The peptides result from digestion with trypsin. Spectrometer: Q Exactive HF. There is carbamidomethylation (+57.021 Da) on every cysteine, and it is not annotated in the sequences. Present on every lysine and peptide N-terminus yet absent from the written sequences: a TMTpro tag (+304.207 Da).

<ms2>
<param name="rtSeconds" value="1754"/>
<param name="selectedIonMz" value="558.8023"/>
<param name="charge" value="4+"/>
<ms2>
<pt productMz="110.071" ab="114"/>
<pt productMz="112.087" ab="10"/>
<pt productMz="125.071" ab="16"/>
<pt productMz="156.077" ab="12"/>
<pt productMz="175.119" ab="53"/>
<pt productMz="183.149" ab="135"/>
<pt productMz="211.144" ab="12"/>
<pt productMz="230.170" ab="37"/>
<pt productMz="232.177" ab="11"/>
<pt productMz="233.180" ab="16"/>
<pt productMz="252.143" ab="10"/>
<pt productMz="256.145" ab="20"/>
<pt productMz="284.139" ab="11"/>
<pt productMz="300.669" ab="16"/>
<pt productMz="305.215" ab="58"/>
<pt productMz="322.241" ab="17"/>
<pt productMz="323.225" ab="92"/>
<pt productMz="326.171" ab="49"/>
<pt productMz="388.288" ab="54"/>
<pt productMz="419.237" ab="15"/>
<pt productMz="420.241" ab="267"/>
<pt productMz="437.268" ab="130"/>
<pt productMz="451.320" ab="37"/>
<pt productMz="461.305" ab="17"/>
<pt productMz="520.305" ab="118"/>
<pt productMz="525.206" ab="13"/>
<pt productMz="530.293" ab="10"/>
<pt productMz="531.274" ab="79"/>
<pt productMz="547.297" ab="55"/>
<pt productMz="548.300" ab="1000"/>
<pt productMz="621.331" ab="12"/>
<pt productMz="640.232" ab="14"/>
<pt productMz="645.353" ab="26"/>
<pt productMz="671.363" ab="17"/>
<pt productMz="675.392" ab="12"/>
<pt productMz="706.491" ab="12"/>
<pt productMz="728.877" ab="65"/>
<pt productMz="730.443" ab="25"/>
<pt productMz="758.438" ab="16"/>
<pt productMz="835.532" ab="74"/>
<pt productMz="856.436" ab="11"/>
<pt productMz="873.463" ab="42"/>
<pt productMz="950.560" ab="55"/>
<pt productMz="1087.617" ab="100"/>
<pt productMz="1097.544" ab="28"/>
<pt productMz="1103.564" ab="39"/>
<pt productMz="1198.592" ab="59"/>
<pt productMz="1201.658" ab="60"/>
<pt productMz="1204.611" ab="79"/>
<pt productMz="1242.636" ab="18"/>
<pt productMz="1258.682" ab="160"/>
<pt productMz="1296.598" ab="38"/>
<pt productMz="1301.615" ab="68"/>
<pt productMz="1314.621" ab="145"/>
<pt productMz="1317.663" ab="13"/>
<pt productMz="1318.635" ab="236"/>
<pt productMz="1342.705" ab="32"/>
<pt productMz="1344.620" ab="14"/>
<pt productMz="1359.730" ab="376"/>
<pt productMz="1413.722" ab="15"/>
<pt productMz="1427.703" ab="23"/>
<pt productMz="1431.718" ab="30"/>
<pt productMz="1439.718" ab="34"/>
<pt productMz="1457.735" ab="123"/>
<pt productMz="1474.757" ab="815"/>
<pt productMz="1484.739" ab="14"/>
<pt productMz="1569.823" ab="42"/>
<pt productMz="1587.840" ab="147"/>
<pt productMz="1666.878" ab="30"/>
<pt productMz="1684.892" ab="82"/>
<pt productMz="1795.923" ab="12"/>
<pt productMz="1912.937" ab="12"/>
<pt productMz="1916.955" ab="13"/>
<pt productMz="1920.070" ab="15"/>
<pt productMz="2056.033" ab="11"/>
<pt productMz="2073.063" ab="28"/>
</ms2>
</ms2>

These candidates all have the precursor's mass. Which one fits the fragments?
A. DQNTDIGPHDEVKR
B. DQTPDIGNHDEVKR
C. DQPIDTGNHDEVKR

Answer: C
For the b and y ions, the match counts are 8 for A, 10 for B and 16 for C.

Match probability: 0.99
What each peak is: [(548.300, "b2"), (1474.757, "y10"), (1359.730, "y9"), (420.241, "b1"), (1258.682, "y8"), (1587.840, "y11"), (183.149, "int PI-CO"), (1457.735, "y10-NH3"), (520.305, "a2"), (110.071, "immonium H"), (1087.617, "y6"), (1684.892, "y12"), (531.274, "b2-NH3"), (835.532, "y4"), (728.877, "y10-H2O^2+"), (1201.658, "y7"), (305.215, "tag ion"), (950.560, "y5"), (175.119, "y1"), (326.171, "int PID"), (873.463, "b5"), (1569.823, "y11-H2O"), (1342.705, "y9-NH3"), (1666.878, "y12-H2O"), (645.353, "b3"), (730.443, "a4"), (671.363, "y9-H2O^2+"), (758.438, "b4"), (621.331, "y8-NH3^2+"), (211.144, "int PI"), (706.491, "y3"), (1795.923, "y13-NH3"), (856.436, "b5-NH3"), (530.293, "b2-H2O"), (112.087, "immonium R-NH3")]